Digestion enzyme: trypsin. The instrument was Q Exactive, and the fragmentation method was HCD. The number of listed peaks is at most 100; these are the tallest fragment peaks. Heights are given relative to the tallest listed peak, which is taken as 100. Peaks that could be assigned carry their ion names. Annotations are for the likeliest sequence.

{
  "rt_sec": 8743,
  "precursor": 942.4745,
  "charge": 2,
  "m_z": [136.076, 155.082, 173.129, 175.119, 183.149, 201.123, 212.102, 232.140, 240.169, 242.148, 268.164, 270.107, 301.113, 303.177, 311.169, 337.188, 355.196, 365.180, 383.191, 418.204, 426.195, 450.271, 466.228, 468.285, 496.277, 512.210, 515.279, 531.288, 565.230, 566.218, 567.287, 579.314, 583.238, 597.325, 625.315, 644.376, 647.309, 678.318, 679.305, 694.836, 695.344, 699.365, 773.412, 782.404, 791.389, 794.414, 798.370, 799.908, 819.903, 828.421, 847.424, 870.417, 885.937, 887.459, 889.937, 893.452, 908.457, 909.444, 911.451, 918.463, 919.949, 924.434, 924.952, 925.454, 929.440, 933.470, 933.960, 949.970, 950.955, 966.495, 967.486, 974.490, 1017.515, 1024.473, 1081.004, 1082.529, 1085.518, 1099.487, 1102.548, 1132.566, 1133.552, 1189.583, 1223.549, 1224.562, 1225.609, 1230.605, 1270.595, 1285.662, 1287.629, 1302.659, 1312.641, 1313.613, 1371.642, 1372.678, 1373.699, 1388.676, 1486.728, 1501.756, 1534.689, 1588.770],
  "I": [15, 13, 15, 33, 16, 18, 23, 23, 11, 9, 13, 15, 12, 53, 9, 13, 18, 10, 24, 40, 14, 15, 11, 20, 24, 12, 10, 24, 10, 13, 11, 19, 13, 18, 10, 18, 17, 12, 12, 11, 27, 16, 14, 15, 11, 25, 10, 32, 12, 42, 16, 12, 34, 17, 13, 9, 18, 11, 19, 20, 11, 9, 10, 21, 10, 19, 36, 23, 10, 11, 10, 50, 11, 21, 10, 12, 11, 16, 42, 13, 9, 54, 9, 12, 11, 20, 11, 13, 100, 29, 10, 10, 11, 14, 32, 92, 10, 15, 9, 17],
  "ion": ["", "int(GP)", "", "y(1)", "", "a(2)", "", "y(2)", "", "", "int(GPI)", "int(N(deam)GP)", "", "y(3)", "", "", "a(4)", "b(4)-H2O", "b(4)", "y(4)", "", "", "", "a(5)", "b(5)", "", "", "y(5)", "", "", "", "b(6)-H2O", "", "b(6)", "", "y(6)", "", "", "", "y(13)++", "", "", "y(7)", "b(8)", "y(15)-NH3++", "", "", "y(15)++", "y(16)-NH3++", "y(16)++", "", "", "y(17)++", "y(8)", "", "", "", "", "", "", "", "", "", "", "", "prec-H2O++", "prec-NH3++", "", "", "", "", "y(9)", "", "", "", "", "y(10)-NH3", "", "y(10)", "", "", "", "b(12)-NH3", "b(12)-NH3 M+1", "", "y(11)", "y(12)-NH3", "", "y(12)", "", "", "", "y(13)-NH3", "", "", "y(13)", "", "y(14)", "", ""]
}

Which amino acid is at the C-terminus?
Arginine [R].

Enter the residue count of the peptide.
Length: 18 residues.

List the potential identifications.
LN(deam)GPITGQQSNELLDAGR (98%)

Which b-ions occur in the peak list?
b4, b5, b6 and b8.

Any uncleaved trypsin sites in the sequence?
Missed sites: 0.

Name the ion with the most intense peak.
Peak m/z 1287.629 -> y(12): the last 12 residues (GQQSNELLDAGR), charge 1+.

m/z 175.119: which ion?
The ion at m/z 175.119 is y(1), corresponding to the last residue (R), charge 1+.